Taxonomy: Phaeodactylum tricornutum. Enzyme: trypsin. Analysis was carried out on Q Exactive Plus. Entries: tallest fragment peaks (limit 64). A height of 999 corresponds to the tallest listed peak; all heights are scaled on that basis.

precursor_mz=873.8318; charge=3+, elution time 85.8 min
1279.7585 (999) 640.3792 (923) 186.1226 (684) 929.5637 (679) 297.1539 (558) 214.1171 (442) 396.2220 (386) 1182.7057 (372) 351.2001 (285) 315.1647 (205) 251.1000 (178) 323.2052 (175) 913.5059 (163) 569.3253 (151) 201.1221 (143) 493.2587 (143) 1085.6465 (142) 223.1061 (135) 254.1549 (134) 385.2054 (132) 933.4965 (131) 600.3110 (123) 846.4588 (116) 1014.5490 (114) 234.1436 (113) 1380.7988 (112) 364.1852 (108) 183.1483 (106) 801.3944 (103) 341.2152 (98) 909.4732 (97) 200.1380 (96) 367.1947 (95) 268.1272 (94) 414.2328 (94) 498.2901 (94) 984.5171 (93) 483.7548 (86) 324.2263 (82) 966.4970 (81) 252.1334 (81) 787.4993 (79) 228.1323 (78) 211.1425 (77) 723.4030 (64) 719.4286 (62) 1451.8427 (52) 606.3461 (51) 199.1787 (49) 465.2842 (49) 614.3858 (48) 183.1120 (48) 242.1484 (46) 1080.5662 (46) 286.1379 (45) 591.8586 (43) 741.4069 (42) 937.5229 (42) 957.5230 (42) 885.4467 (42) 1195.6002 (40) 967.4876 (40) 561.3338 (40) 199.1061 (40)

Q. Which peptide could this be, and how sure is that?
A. NVTVWPSTVLAATPPGVPLLLSATSK (high, 99%)

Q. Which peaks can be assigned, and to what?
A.
y2 234.1436
y5 493.2587
y6 606.3461
y7 719.4286
y9 929.5637
y9^2 465.2842
y11 1085.6465
y12 1182.7057
y12^2 591.8586
y13 1279.7585
y13^2 640.3792
y14 1380.7988
y15 1451.8427
b2 214.1171
b3 315.1647
b4 414.2328
b5 600.3110
b8 885.4467
b9 984.5171
b3-H2O 297.1539
b4-H2O 396.2220
b9-H2O 966.4970
b9-NH3 967.4876
b10-NH3 1080.5662
a2 186.1226
internal VT-H2O 183.1120
internal PL-CO 183.1483
internal TP 199.1061
internal VT 201.1221
internal PL 211.1425
internal PPG 252.1334
internal PST-H2O 268.1272
internal PST 286.1379
internal PLL 324.2263
internal PPGV 351.2001
internal ATPP 367.1947
internal PSTV 385.2054
internal PSTVL 498.2901
internal PPGVPL 561.3338
internal PSTVLA 569.3253

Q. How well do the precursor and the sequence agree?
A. m/z calculated: 873.8301. Resulting error: +2.0 ppm.